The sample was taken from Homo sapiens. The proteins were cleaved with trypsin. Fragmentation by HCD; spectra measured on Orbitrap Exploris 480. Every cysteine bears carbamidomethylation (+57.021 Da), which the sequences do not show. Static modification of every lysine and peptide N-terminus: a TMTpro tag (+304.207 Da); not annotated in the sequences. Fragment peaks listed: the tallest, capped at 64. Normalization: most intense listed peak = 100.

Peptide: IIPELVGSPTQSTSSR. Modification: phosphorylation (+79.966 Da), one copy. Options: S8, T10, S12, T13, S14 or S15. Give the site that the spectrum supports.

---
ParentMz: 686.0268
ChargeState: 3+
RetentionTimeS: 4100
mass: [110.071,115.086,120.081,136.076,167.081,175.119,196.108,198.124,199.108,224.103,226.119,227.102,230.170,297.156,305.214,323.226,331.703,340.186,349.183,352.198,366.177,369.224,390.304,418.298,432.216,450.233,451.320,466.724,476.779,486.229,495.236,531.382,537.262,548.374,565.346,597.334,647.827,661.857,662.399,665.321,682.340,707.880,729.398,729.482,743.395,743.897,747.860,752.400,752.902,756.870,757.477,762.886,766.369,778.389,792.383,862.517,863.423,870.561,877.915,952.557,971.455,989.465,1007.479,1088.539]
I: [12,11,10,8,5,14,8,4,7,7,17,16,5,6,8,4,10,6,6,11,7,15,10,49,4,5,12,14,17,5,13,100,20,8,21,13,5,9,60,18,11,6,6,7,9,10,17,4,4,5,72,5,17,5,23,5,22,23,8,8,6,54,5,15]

Looking at y7 at 766.369 and y8 at 863.423, the match is with S8, not with T10. y5 at 537.262, y6 at 665.321 and y8 at 863.423 will fit S8 but will not fit S12. The ion evidence from y5 at 537.262, y6 at 665.321 and y8 at 863.423 matches a modified S8 and not a modification on T13. Modified at S8: IIPELVGS[Phospho]PTQSTSSR.

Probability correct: 0.99
Peaks accounted for:
| m/z | ion |
|---|---|
| 175.119 | y1 |
| 199.108 | internal-PT |
| 227.102 | internal-PE |
| 305.214 | intact tag |
| 340.186 | internal-IPE |
| 349.183 | y3 |
| 390.304 | a1 |
| 418.298 | b1 |
| 432.216 | y8++ |
| 450.233 | y4 |
| 466.724 | y9-H3PO4++ |
| 495.236 | y10-H3PO4++ |
| 531.382 | b2 |
| 537.262 | y5 |
| 665.321 | y6 |
| 729.482 | a4 |
| 757.477 | b4 |
| 766.369 | y7 |
| 863.423 | y8 |
| 870.561 | b5 |
| 989.465 | y10-H3PO4 |
| 1088.539 | y11-H3PO4 |